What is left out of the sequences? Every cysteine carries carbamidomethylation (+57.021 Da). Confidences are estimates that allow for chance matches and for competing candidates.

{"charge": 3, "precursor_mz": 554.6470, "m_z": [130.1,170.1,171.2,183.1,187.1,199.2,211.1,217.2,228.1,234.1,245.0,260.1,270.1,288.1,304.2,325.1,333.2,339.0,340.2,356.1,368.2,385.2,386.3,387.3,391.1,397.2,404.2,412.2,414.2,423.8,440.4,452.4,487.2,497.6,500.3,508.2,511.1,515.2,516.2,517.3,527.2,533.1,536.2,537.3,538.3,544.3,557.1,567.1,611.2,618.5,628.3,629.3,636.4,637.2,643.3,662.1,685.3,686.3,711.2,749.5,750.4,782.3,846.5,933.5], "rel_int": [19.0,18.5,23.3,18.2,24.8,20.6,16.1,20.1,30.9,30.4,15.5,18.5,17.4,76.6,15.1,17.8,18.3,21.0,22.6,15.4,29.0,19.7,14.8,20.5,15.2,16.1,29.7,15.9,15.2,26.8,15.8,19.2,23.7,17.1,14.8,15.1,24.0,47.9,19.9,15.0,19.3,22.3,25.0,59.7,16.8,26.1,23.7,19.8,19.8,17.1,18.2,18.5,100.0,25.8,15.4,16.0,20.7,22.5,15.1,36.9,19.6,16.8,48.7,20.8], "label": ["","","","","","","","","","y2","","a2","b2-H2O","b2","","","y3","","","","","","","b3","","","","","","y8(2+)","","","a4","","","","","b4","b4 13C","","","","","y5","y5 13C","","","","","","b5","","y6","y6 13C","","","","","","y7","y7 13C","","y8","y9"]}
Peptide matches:
1) TWVQITSPIVGFVSK	99%
PTMs: none; Elemental formula: C79H124N18O21; Mass error: +0.2 ppm; Protein: Uncharacterized protein (Tery_3483, Q10YV1); Residues: 107-121; Organism: Trichodesmium erythraeum

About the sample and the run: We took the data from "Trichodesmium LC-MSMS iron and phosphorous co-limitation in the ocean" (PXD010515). The sample derives from Trichodesmium erythraeum IMS101. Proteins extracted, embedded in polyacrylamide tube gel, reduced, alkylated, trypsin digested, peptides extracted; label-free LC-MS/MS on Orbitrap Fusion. Conditions of this sample: strain: IMS101. Digestion of the proteins employed trypsin. Instrument = Orbitrap Fusion. Fragment m/z values are accurate only to about 0.5.